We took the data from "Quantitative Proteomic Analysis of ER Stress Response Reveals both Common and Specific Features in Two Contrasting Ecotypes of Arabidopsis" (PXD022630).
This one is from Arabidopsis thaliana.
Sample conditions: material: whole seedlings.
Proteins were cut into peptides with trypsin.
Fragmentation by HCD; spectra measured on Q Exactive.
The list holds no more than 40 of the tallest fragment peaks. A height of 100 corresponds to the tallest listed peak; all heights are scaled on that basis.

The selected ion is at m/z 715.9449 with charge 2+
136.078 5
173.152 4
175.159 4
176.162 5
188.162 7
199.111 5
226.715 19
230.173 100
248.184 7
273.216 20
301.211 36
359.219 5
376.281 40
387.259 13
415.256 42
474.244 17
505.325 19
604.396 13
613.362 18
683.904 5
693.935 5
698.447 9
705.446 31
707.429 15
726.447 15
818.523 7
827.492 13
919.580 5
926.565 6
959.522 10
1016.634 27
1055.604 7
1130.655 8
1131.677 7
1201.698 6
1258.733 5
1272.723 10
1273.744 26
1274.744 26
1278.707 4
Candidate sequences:
#1 [TMT6plex]-ANPTITVEK[TMT6plex] (0.99)
Mods: a TMT 6/10/11-plex tag on the N-terminus and a TMT 6/10/11-plex tag on K9; Formula: C58[13C]8H113N13[15N]2O19; Calculated monoisotopic mass: 1429.8546 Da; Precursor error: +14.4 ppm; Explained intensity: 70%; Backbone bonds with an ion: 8 of 8; Measured neutral mass: 1429.875 Da; Cleavage: one end was not made by the enzyme; Stretches of unproven order: none
Matched peaks: 199.111 = int(PT) | 230.173 = tag ion | 273.216 = a1 | 301.211 = b1 | 376.281 = y1 | 387.259 = a2 | 415.256 = b2 | 505.325 = y2 | 604.396 = y3 | 613.362 = b4 | 698.447 = a5 | 705.446 = y4 | 707.429 = p-NH3++ | 726.447 = b5 | 818.523 = y5 | 827.492 = b6 | 919.580 = y6 | 926.565 = b7 | 1016.634 = y7 | 1055.604 = b8